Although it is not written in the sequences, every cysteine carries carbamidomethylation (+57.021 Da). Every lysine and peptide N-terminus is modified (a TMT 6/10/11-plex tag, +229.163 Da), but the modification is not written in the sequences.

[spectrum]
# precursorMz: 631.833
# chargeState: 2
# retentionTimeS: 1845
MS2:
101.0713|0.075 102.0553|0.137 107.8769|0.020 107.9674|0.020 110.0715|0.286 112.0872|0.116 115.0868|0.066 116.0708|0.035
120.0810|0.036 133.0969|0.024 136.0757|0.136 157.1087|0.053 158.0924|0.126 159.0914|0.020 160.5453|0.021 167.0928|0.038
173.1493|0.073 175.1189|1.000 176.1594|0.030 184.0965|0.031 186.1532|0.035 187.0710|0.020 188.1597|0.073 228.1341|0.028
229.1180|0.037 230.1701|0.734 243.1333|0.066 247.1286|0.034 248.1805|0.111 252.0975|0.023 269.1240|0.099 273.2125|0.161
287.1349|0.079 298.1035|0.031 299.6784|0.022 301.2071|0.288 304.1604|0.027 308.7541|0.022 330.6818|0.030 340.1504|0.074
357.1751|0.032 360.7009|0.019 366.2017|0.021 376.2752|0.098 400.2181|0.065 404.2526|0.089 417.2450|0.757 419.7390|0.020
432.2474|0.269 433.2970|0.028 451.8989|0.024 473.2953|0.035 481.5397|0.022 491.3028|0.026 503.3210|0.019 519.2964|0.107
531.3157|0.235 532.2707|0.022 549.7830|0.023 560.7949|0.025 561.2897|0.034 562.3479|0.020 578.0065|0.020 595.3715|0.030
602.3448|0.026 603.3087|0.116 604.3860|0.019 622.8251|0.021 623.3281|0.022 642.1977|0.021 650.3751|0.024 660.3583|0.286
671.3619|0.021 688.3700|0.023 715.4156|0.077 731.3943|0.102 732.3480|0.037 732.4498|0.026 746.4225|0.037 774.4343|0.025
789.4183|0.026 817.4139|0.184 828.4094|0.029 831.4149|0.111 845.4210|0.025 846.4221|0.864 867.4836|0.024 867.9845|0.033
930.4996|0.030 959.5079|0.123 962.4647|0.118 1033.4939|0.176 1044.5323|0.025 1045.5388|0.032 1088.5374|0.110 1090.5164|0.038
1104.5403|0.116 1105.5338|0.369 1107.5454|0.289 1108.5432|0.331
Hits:
- AMVEADLER: firm, 99%
Matched intensity: 59%
Bonds covered: 8 of 8
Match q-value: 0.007
From protein: Tropomyosin (A4URH3)
Residues whose order the peaks leave open: none
What each peak is:
y1 175.1189
y2 304.1604
y3 417.2450
y4 532.2707
y5 603.3087
y6 732.3480
y7 831.4149
y8 962.4647
b1 301.2071
b2 432.2474
b3 531.3157
b4 660.3583
b5 731.3943
b6 846.4221
b7 959.5079
y1-H2O 157.1087
y1-NH3 158.0924
y2-NH3 287.1349
y3-NH3 400.2181
b6-H2O 828.4094
a1 273.2125
a2 404.2526
a3 503.3210
parent-H2O^2+ 622.8251
int(AD) 187.0710
int(VE) 229.1180
int(LE) 243.1333
imm(E) 102.0553
imm(R-NH3) 112.0872
whole tag 230.1701
parent-H2O^2+ M+1 623.3281

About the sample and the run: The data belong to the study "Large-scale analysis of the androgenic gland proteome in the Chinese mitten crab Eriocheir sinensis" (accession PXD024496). Biological source: Eriocheir sinensis. Recorded for this sample: material: androgenic gland. Protein digestion was performed with trypsin. Spectra from Q Exactive HF, fragmentation method HCD.